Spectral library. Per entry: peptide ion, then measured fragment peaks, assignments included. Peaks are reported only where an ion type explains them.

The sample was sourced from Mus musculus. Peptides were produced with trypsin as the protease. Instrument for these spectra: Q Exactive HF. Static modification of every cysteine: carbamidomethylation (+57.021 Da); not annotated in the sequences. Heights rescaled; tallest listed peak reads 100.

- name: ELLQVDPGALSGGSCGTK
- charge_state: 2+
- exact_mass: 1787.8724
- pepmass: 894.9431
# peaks
101.071  3 "Q immonium"
129.102  8 "y1-H2O"
147.113  3 "y1"
200.140  3 "int. QV-CO"
215.139  11 "a2"
228.133  3 "int. QV"
242.149  22 "int. LQ"
243.134  32 "b2"
338.207  9 "b3-H2O"
343.161  12 "int. QVD"
355.235  8 "int. LLQ"
356.219  9 "b3"
456.247  4 "int. LQVD"
465.212  3 "y4"
466.265  10 "b4-H2O"
484.276  10 "b4"
609.264  3 "y6"
666.287  9 "y7"
753.321  16 "y8"
866.404  11 "y9"
937.439  3 "y10"
1091.516  100 "y12"
1206.543  45 "y13"
1305.608  17 "y14"
1433.659  3 "y15"
Conf.: 99%